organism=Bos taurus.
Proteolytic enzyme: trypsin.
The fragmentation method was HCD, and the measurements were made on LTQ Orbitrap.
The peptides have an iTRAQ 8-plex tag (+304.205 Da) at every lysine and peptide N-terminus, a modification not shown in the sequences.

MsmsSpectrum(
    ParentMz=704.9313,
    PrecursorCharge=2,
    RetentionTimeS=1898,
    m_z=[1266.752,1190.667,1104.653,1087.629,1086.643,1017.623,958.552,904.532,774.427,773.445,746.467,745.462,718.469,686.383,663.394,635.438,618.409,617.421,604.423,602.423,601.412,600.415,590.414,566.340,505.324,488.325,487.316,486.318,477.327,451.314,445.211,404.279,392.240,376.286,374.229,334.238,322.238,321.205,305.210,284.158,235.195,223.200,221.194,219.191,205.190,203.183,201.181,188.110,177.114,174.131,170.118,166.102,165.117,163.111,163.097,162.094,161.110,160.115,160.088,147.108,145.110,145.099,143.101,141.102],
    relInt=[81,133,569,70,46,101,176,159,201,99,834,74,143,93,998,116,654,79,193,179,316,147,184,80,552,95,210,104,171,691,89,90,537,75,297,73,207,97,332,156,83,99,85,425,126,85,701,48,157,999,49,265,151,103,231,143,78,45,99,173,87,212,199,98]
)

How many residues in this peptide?
Number of residues: 7.

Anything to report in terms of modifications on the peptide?
Yes, it bears deamidation on N6.

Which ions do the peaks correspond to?
y1 (451.314), y2 (566.340), y3 (663.394), y5 (904.532), y6 (1017.623), b1 (392.240), b2 (505.324), b3 (618.409), b4 (746.467), b6 (958.552), y4-H2O (773.445), y4-NH3 (774.427), b2-H2O (487.316), a2 (477.327), a3 (590.414), a4 (718.469), cleaved tag (305.210)

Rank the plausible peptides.
SLLQPN(deam)K 99%